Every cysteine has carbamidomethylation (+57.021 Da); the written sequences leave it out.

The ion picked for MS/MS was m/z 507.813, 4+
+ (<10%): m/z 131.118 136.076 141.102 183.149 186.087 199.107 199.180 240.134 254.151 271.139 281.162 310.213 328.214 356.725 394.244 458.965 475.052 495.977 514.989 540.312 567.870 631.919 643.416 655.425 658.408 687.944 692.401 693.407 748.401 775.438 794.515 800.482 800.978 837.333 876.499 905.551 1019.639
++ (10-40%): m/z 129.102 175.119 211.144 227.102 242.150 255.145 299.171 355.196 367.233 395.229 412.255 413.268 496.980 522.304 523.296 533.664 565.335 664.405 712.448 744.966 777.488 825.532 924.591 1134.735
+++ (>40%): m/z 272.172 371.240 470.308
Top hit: QGLLQPEKPIVLK(gg)VVPR
Probability correct: 50%
Competing matches: QGILQPEKPIVLK(gg)VVPR [50%]
The I/L forms fit the peaks equally well.
Annotated peaks for the first candidate:
175.119: y1
272.172: y2
371.240: y3
470.308: y4
712.448: y5
356.725: y5++
825.532: y6
413.268: y6++
924.591: y7
1134.735: y9
567.870: y9++
631.919: y10++
744.966: y12++
496.980: y12+++
186.087: b2
299.171: b3
412.255: b4
540.312: b5
255.145: y2-NH3
800.482: y13-NH3++
281.162: b3-H2O
394.244: b4-H2O
395.229: b4-NH3
522.304: b5-H2O
748.401: b7-H2O
876.499: b8-H2O
183.149: internal-PI-CO
199.107: internal-PE-CO
211.144: internal-PI
227.102: internal-PE
242.150: internal-LQ
310.213: internal-PIV
355.196: internal-PEK
565.335: internal-PEKPI
664.405: internal-PEKPIV
800.978: y13-NH3++ isotope

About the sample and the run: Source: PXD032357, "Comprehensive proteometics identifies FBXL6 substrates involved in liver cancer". Source organism: Mus musculus. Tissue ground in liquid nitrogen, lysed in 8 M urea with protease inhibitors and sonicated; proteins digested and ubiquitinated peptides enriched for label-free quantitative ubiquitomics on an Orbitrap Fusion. Sample details: material: liver tissue; health: normal tissue. Peptides were produced with trypsin as the protease. For these measurements the instrument was Orbitrap Fusion and fragmentation was done by HCD.